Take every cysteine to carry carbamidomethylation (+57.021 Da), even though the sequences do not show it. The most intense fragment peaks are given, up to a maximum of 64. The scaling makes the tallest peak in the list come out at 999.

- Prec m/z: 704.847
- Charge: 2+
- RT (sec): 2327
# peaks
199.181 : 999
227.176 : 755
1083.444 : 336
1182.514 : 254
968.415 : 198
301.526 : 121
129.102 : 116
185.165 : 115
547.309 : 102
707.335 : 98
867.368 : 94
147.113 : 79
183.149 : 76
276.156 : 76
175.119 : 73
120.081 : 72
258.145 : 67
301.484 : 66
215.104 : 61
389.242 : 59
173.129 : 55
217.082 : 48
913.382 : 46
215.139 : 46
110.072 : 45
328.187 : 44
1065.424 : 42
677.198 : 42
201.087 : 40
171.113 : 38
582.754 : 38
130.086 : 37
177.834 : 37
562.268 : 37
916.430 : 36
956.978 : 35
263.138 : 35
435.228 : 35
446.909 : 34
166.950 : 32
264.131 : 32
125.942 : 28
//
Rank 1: LLVDTCCSALEK, probability 99%
PTMs: only the fixed ones
Source protein: Glutamine synthetase (OGH68_09730, A0ABY6I683)
Protein's organism: Streptomyces peucetius
Fragment matches:
mz,ion
129.102,y1-H2O
130.086,y1-NH3
147.113,y1
199.181,a2
215.104,int(VD)
217.082,int(DT)
227.176,b2
258.145,y2-H2O
276.156,y2
328.187,int(LVD)
389.242,y3
547.309,y5
582.754,y10-H2O^2
707.335,y6
867.368,y7
968.415,y8
1065.424,y9-H2O
1083.444,y9
1182.514,y10

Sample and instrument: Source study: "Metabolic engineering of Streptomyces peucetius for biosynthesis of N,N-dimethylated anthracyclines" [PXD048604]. Species of origin: Streptomyces peucetius subsp. caesius. Cleavage enzyme: trypsin. The instrument in this experiment was Q Exactive HF; ions were fragmented by HCD.